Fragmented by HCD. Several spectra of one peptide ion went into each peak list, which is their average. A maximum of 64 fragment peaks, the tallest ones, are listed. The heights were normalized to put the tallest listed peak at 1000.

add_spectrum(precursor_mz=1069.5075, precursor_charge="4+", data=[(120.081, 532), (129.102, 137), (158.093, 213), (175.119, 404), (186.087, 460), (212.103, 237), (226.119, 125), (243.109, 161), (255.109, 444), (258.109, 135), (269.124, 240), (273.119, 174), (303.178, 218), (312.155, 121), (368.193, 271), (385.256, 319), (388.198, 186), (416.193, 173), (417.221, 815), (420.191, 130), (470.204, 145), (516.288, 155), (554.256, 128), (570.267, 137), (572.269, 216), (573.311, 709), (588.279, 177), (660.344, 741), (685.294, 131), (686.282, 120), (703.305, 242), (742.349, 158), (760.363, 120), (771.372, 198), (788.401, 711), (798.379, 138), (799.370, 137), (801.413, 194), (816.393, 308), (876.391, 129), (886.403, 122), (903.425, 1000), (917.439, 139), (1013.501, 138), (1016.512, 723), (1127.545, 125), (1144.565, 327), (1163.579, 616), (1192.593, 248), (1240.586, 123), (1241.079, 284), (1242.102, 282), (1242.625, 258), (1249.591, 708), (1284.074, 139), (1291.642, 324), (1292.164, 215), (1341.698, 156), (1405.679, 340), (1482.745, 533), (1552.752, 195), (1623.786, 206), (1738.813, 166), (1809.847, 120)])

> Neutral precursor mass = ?
Computed: 4274.001 Da. Method: (m/z − 1.00728) × 4.

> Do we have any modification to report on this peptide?
The answer is yes: oxidation on M14.

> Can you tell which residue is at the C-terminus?
Arginine, i.e. R.

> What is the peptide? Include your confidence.
NASLGEMITNLSGM[Oxidation]GVSVPNGFATTADAFNQFLDQSGVNQR (very high, 99%)

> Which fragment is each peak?
120.081 is Imm-F; 158.093 is a2; 175.119 is y1; 186.087 is b2; 212.103 is internal PN; 243.109 is internal NQ; 255.109 is b3-H2O; 258.109 is internal ADA; 269.124 is internal PNG; 273.119 is b3; 303.178 is y2; 368.193 is b4-H2O; 416.193 is internal PNGF; 417.221 is y3; 516.288 is y4; 554.256 is b6-H2O; 572.269 is b6; 573.311 is y5; 588.279 is internal PNGFAT; 660.344 is y6; 685.294 is b7-H2O; 686.282 is b7-NH3; 703.305 is b7; 771.372 is y7-NH3; 788.401 is y7; 798.379 is b8-H2O; 799.370 is b8-NH3; 816.393 is b8; 886.403 is y8-NH3; 903.425 is y8; 917.439 is b9; 1016.512 is y9; 1127.545 is b11-NH3; 1144.565 is b11; 1163.579 is y10; 1240.586 is y23-H2O++; 1241.079 is y23-NH3++; 1249.591 is y23++; 1291.642 is y11; 1405.679 is y12; 1552.752 is y13; 1623.786 is y14; 1738.813 is y15; 1809.847 is y16

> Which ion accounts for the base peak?
The ion observed at m/z 903.425 is y8. It represents the last 8 residues (DQSGVNQR), charge 1+.

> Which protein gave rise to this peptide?
Phosphoenolpyruvate synthase (ppsA, P23538), residues 28 to 68.

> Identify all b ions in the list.
b2, b3, b6, b7, b8, b9 and b11.

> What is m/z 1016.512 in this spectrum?
For m/z 1016.512, the assignment is y9: the last 9 residues (LDQSGVNQR), charge 1+.